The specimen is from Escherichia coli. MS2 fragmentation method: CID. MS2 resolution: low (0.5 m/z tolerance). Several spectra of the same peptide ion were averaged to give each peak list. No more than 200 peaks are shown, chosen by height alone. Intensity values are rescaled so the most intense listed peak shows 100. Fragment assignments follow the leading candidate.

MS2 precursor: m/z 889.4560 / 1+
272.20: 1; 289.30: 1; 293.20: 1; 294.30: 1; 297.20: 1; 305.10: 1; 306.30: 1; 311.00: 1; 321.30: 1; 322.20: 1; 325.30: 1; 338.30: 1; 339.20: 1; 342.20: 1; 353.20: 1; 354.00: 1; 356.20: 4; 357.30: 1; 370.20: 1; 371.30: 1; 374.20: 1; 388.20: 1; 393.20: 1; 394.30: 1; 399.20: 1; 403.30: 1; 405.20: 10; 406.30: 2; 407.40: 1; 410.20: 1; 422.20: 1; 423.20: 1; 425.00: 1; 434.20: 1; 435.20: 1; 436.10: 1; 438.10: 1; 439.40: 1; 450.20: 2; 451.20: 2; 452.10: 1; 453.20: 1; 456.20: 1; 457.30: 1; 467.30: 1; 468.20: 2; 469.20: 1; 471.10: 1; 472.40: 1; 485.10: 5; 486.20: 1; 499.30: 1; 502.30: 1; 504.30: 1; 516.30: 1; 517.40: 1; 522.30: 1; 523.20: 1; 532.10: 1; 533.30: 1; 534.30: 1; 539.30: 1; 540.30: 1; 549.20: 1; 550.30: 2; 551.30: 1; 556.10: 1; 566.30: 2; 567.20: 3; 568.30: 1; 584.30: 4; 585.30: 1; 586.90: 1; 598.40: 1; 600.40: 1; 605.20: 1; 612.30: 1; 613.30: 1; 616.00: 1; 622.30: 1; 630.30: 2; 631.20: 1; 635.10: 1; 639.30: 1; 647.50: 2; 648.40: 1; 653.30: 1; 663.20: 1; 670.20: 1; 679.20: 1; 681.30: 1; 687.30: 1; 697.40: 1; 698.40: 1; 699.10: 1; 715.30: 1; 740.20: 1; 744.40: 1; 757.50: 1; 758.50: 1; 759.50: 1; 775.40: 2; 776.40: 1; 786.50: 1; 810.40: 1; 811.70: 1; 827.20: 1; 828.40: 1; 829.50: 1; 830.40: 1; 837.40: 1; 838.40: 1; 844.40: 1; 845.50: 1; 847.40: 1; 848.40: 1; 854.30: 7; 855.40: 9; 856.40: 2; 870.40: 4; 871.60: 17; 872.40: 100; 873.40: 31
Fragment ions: y(3) +VMR (405.20), b(5) (584.30), p-NH3 (872.40), y(3) 13C (406.30), b(5) 13C (585.30)
Interpretation: NQLEVMR
Confidence in the match: 0.99
Alternative assignments: -
Elemental formula: C36H64N12O12S
Theoretical neutral mass: 888.4487 Da
Protein match: Malate synthase A (aceB, P08997)
Protein's organism: Escherichia coli
Order not shown by the fragments: N1-E4, M6-R7